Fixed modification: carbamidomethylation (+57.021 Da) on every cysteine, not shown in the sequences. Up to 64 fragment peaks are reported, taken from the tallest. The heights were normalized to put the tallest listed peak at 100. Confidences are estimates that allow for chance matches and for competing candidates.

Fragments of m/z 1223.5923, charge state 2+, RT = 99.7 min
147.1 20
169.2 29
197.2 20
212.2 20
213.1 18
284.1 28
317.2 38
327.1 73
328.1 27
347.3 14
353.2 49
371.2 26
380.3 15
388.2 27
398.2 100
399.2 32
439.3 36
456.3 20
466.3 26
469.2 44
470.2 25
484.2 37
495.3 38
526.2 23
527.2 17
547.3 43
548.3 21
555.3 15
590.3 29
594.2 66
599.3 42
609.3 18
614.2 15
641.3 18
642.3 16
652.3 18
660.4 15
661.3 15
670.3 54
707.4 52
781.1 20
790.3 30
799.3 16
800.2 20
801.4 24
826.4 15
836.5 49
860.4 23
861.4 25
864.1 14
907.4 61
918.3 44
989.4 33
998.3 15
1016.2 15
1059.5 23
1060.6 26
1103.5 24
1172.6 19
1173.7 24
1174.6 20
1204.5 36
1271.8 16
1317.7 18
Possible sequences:
1) DPASLDAMNTLLTNAGASLNEAEK	99%
Formula: C101H168N28O40S
Theoretical neutral mass: 2445.1693 Da
Mass error: +0.3 ppm
Explained intensity: 34%
Precursor neutral mass: 2445.170 Da
What each peak is:
147.1 20 y1+
169.2 29 ?
197.2 20 ?
212.2 20 ?
213.1 18 b2+
284.1 28 b3+
317.2 38 ?
327.1 73 ?
328.1 27 ?
347.3 14 y3+
353.2 49 b4-H2O+
371.2 26 b4+
380.3 15 ?
388.2 27 ?
398.2 100 ?
399.2 32 ?
439.3 36 ?
456.3 20 a5+
466.3 26 b5-H2O+
469.2 44 ?
470.2 25 ?
484.2 37 b5+
495.3 38 ?
526.2 23 ?
527.2 17 ?
547.3 43 ?
548.3 21 ?
555.3 15 ?
590.3 29 y5+
594.2 66 ?
599.3 42 b6+
609.3 18 ?
614.2 15 ?
641.3 18 ?
642.3 16 ?
652.3 18 b7-H2O+
660.4 15 ?
661.3 15 ?
670.3 54 b7+
707.4 52 ?
781.1 20 ?
790.3 30 y7+
799.3 16 ?
800.2 20 ?
801.4 24 b8+
826.4 15 ?
836.5 49 ?
860.4 23 ?
861.4 25 y8+
864.1 14 ?
907.4 61 ?
918.3 44 y9+
989.4 33 y10+
998.3 15 b10-H2O+
1016.2 15 ?
1059.5 23 ?
1060.6 26 ?
1103.5 24 y11+
1172.6 19 ?
1173.7 24 ?
1174.6 20 ?
1204.5 36 y12+
1271.8 16 ?
1317.7 18 y13+

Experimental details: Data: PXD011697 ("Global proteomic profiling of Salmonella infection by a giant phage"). Origin (species): Salmonella phage SPN3US. Sample conditions: material: cells; medium: M9CA medium with glucose. Proteolytic enzyme: trypsin. Acquisition instrument: Orbitrap Fusion Lumos. Expect fragment mass errors of up to 0.5 m/z.